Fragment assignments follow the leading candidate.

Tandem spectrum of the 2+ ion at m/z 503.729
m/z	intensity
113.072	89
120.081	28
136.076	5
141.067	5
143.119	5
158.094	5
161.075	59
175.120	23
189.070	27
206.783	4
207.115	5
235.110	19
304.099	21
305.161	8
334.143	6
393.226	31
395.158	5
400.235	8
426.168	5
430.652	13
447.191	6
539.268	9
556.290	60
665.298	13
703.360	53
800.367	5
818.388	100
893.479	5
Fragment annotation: {"y1": 175.120, "y3": 393.226, "y4": 556.290, "y5": 703.360, "y6": 818.388, "b2": 189.070, "b3": 304.099, "y1-NH3": 158.094, "y2-NH3": 305.161, "y4-NH3": 539.268, "a2": 161.075, "int(YA-CO)": 207.115, "int(YA)": 235.110, "int(DFY)": 426.168, "F immonium": 120.081, "Y immonium": 136.076}
Best hit: GMDFYAFR (prob. 99%)
Mods: none | Formula: C47H63N11O12S | Calculated monoisotopic mass: 1005.4378 Da | Backbone bonds with an ion: 5 of 7 | Observed mass: 1005.443 Da | Order not shown by the fragments: G1-M2, A6-F7

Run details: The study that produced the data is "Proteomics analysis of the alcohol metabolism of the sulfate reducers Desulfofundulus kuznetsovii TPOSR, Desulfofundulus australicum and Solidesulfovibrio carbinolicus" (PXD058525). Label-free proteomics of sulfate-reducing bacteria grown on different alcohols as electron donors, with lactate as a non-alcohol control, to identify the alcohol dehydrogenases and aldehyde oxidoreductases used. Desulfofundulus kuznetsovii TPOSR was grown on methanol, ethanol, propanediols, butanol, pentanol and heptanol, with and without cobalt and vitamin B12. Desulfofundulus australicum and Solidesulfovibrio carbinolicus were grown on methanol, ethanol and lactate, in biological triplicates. Conditions of this sample: material: cells; genotype: wild type; treatment: electron donor: methanol; dose: 20 mM; medium: sulfate basal medium with cobalt and vitamin B12; time: mid-exponential phase. Proteins were cut into peptides with trypsin. Run on Orbitrap Exploris 480, fragmented with HCD.